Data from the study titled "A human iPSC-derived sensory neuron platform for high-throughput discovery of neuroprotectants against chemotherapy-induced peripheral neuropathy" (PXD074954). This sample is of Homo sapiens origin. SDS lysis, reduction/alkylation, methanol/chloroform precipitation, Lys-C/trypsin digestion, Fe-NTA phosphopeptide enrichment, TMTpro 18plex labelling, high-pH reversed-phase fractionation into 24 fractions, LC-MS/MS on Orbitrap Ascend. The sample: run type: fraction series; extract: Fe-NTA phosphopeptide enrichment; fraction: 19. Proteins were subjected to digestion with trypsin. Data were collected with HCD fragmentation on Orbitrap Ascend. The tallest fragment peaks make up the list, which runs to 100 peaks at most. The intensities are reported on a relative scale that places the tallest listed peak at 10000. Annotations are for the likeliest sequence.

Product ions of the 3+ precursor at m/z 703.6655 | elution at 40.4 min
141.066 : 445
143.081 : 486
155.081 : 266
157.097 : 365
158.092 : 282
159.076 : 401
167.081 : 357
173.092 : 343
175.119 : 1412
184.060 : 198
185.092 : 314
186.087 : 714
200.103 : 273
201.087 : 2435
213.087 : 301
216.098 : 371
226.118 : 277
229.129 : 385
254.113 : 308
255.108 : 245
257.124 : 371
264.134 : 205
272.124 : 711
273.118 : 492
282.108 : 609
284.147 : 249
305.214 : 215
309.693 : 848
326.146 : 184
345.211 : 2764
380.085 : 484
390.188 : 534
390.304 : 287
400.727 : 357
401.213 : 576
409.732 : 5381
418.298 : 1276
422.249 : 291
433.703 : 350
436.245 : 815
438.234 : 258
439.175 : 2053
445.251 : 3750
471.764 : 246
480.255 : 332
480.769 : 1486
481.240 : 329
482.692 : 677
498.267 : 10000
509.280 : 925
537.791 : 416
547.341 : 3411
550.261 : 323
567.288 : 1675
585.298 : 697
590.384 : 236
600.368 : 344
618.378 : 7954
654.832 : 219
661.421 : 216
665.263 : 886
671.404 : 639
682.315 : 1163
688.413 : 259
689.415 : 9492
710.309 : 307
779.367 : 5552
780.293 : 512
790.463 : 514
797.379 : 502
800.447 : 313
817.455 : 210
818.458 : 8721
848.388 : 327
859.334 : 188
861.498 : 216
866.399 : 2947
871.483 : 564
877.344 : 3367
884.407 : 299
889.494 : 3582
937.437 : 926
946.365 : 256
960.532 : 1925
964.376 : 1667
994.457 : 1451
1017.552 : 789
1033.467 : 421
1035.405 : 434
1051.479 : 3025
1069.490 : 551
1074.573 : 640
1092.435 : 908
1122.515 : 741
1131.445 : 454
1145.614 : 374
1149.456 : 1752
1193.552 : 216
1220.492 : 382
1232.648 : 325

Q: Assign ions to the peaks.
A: 175.12 [y1 +R], 401.21 [y3 +PE], 498.27 [y4 +P], 665.26 [y5 +S(+79.97)], 780.29 [y6 +D], 877.34 [y7 +P], 439.18 [y7²⁺], 964.38 [y8 +S], 482.69 [y8²⁺], 1035.41 [y9 +A], 1092.44 [y10 +G], 1149.46 [y11 +G], 1220.49 [y12 +A], 418.30 [b1 +(+304.21)-L], 547.34 [b2 +E], 618.38 [b3 +A], 689.42 [b4 +A], 818.46 [b5 +E], 889.49 [b6 +A], 960.53 [b7 +A], 1017.55 [b8 +G], 1074.57 [b9 +G], 1145.61 [b10 +A], 1232.65 [b11 +S], 158.09 [y1-NH3], 480.26 [y4-H2O], 481.24 [y4-NH3], 567.29 [y5-H3PO4], 284.15 [y5-H3PO4²⁺], 682.32 [y6-H3PO4], 779.37 [y7-H3PO4], 859.33 [y7-H2O], 390.19 [y7-H3PO4²⁺], 866.40 [y8-H3PO4], 946.37 [y8-H2O], 433.70 [y8-H3PO4²⁺], 937.44 [y9-H3PO4], 994.46 [y10-H3PO4], 1051.48 [y11-H3PO4], 1131.45 [y11-H2O], 1122.52 [y12-H3PO4], 1193.55 [y13-H3PO4], 600.37 [b3-H2O], 671.40 [b4-H2O], 800.45 [b5-H2O], 871.48 [b6-H2O], 390.30 [a1], 590.38 [a3], 661.42 [a4], 790.46 [a5], 861.50 [a6], 141.07 [int AS-H2O], 143.08 [int AA], 157.10 [int SP-CO], 159.08 [int AS], 167.08 [int SP-H2O], 173.09 [int EA-CO], 185.09 [int SP], 186.09 [int AGG], 200.10 [int AAG], 201.09 [int EA], 213.09 [int PD], 216.10 [int GAS], 254.11 [int EAA-H2O], 257.12 [int AAGG], 272.12 [int EAA], 273.12 [int GGAS], 380.09 [int PDS(+79.97)], 305.21 [tag ion]

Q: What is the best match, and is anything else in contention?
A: (+304.21)-LEAAEAAGGASPDS(+79.97)PPER [0.99]

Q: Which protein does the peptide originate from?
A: Voltage-dependent calcium channel beta subunit-associated regulatory protein (CBARP, Q8N350), residues 386 to 403.